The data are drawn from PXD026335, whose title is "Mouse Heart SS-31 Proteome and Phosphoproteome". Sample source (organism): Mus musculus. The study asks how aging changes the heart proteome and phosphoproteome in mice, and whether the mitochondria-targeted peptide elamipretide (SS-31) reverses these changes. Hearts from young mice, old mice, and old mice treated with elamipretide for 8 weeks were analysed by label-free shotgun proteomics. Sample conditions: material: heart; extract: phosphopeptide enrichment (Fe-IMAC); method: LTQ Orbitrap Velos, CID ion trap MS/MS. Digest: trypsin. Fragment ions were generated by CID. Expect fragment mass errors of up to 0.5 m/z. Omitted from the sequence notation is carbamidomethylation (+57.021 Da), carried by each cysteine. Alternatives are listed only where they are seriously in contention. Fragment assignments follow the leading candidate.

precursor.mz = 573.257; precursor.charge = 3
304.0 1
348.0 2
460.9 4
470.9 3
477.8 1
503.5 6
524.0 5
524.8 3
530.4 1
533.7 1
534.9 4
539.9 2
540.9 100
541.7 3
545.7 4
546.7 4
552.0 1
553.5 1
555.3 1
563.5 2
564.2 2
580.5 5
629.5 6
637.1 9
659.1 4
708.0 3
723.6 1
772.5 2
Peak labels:
545.7,y9(2+)
348.0,b3
637.1,y11-H3PO4(2+)
540.9,precursor-H3PO4(3+)
Top hit: (-17.03)-QVHIS(+79.97)GIRDSEEER - 0.90 / (-17.03)-QVHISGIRDS(+79.97)EEER - 0.05
Too few site-determining ions to place the modification firmly.
Mods: cyclisation to pyroglutamate on the N-terminus and phosphorylation on S5 | Calculated monoisotopic mass: 1716.7468 Da | Explained intensity: 64% | Bond coverage: 2 of 13 | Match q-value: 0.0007 | Source protein: Myomesin-1 (Myom1, Q62234) | Position in protein: 156-169 | Observed mass: 1716.749 Da | Stretches of unproven order: Q1-H3, I4-S5, G6-R14